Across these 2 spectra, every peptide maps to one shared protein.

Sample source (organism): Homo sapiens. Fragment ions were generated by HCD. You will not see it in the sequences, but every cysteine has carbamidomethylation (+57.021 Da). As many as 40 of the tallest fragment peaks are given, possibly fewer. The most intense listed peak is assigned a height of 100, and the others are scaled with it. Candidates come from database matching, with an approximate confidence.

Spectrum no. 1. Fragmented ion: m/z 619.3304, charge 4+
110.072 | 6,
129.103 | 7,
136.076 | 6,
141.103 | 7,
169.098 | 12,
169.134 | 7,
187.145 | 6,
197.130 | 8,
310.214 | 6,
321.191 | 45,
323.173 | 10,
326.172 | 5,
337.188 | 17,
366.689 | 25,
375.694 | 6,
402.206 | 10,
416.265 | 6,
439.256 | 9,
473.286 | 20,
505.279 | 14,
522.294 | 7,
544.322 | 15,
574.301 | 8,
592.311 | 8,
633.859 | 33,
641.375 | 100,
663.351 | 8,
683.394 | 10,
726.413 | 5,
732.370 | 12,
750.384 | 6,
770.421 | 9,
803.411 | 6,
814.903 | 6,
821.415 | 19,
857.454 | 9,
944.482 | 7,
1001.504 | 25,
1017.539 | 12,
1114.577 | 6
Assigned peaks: y4 416.265 | y5 473.286 | y6 544.322 | y7 641.375 | y7 2+ 321.191 | y8 770.421 | y9 857.454 | y10 944.482 | y11 1001.504 | b2 169.098 | b4 337.188 | b6 505.279 | b7 592.311 | b8 663.351 | b9 750.384 | b10 821.415 | b12 1017.539 | b7-H2O 574.301 | b9-H2O 732.370 | b10-H2O 803.411 | a2 141.103 | int. PV-CO 169.134 | int. PV 197.130 | int. PVL 310.214 | int. PVLE 439.256
Candidates, best first: {"PAPAPASASAPVLETLGSSEPAGGALR": "almost certain"}

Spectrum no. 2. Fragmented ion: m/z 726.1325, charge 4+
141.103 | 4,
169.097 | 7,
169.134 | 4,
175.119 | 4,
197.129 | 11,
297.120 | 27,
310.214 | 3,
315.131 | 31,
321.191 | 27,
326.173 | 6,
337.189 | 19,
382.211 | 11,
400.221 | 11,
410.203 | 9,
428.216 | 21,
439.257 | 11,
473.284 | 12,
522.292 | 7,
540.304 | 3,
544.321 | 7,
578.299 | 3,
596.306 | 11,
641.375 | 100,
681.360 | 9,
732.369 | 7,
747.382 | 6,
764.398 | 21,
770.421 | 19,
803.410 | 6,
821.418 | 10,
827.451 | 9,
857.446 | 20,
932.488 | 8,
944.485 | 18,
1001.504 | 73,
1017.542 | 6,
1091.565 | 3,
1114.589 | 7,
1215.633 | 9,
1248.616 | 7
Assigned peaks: y1 175.119 | y5 473.284 | y6 544.321 | y7 641.375 | y7 2+ 321.191 | y8 770.421 | y9 857.446 | y10 944.485 | y11 1001.504 | y12 1114.589 | y13 1215.633 | y17 2+ 827.451 | b3 315.131 | b4 428.216 | b6 596.306 | b8 764.398 | b10 932.488 | b14 1248.616 | b3-H2O 297.120 | b4-H2O 410.203 | b6-H2O 578.299 | a4 400.221 | int. PA-CO 141.103 | int. PA 169.097 | int. PV-CO 169.134 | int. PV 197.129 | int. PVL 310.214 | int. PAPA 337.189 | int. PVLE 439.257 | int. PVLET 540.304
Candidates, best first: {"EANLPAPAPASASAPVLETLGSSEPAGGALR": "almost certain"}

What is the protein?
Seipin (BSCL2, Q96G97).

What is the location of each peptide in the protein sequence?
EANLPAPAPASASAPVLETLGSSEPAGGALR (360-390), PAPAPASASAPVLETLGSSEPAGGALR (364-390).

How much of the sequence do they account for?
In residues: 31 of 398, or 8%.